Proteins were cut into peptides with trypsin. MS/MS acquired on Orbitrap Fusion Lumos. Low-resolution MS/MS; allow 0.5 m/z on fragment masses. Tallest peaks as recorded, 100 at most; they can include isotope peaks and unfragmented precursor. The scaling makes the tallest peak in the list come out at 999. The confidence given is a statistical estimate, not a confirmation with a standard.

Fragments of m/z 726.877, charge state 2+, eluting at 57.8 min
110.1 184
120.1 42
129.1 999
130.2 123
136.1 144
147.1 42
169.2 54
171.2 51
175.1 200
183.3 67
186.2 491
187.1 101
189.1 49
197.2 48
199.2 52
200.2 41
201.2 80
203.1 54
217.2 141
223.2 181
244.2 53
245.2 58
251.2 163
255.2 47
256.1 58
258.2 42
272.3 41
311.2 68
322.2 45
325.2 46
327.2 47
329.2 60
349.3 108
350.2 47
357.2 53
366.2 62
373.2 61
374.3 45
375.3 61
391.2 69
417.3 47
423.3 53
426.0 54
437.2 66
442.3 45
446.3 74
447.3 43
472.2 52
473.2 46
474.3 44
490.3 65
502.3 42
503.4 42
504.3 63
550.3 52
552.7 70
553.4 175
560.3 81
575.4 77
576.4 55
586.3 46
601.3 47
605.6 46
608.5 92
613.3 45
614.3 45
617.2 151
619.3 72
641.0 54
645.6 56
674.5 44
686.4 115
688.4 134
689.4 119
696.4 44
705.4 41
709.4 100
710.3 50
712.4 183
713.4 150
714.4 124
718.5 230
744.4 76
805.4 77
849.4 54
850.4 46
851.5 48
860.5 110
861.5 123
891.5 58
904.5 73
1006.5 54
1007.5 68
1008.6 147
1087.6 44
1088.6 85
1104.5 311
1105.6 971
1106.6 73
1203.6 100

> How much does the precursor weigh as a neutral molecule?
1451.739 Da. Working: subtract the proton mass 1.00728 from the m/z, then multiply by 2.

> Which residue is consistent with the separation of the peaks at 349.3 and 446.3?
Peak-to-peak difference 97.0; matches proline (P), residue mass 97.1.

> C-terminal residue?
Arginine (R).

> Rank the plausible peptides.
1) YGKPFGDIAISER - secure

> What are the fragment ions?
120.1 is imm F | 175.1 is y1 | 203.1 is b2-H2O | 349.3 is b3 | 373.2 is y3-H2O | 391.2 is y3 | 446.3 is b4 | 504.3 is y4 | 688.4 is y6 | 860.5 is y8 | 861.5 is b8-NH3 | 1007.5 is y9 | 1087.6 is y10-NH3 | 1104.5 is y10

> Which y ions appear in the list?
y1, y3, y4, y6, y8, y9 and y10.

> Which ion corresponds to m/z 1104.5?
m/z 1104.5 is y10: the last 10 residues (PFGDIAISER), charge 1+.